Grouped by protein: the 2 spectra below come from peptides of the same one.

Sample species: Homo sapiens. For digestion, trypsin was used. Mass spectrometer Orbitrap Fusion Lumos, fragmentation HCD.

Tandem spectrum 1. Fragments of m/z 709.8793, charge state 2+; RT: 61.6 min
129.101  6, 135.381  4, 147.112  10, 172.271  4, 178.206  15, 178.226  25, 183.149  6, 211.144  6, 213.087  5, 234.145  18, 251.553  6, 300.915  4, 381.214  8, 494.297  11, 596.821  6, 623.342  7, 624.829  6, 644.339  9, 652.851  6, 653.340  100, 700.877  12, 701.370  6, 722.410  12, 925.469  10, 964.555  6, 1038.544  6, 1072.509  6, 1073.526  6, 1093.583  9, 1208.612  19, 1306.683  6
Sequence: LPDEK[GG]VELFSK, 99%
Marked peaks: y1-H2O at 129.101 | y1 at 147.112 | a2 at 183.149 | b2 at 211.144 | internal PD at 213.087 | y2 at 234.145 | y3 at 381.214 | y4 at 494.297 | y5 at 623.342 | y10-H2O++ at 644.339 | y10++ at 653.340 | prec-H2O++ at 700.877 | prec-NH3++ at 701.370 | y6 at 722.410 | b7 at 925.469 | y7 at 964.555 | b8 at 1038.544 | y8 at 1093.583 | y9 at 1208.612

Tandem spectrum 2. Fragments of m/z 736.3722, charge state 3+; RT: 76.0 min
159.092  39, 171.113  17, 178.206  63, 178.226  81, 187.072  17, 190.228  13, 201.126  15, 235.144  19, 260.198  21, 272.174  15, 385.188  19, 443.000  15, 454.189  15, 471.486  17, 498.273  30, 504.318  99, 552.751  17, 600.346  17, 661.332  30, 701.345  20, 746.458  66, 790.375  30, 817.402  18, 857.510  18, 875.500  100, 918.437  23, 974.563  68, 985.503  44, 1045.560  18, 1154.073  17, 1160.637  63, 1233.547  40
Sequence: TPWLYEQEGEVEK[GG]PFIK, 99%
Marked peaks: imm(W) at 159.092 | a2 at 171.113 | internal EG at 187.072 | y2 at 260.198 | b3 at 385.188 | b4 at 498.273 | y4 at 504.318 | b5 at 661.332 | y5 at 746.458 | b6 at 790.375 | y6 at 875.500 | b7 at 918.437 | y7 at 974.563 | y9 at 1160.637 | b10 at 1233.547

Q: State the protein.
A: Pericentriolar material 1 protein (PCM1, Q15154).